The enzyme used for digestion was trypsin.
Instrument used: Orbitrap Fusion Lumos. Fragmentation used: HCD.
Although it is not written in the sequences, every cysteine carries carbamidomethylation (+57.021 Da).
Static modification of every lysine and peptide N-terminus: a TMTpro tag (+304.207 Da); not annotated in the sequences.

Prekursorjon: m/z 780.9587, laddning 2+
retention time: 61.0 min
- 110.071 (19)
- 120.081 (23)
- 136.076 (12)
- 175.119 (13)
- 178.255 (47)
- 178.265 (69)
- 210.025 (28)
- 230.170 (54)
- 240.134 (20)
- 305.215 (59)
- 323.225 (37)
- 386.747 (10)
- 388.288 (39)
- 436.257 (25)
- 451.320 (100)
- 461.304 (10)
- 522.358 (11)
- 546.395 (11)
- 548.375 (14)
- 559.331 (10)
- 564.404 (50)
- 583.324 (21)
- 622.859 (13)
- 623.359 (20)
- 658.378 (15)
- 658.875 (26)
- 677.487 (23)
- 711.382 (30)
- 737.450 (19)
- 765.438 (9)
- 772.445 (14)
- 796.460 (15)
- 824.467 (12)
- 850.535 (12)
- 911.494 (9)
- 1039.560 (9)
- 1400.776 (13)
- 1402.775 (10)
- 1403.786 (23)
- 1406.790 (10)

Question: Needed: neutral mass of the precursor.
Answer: 1559.903 Da; that is (m/z − 1.00728) times 2.

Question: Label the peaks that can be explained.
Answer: 120.081: immonium F; 305.215: whole tag; 436.257: b1; 451.320: y1; 522.358: y2; 583.324: b2; 711.382: b3; 737.450: y4; 772.445: precursor-NH3++; 824.467: b4; 850.535: y5; 911.494: b5; 1039.560: b6

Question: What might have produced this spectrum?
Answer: MFQLSQAK
Probability: 0.99
Other possibilities: none in contention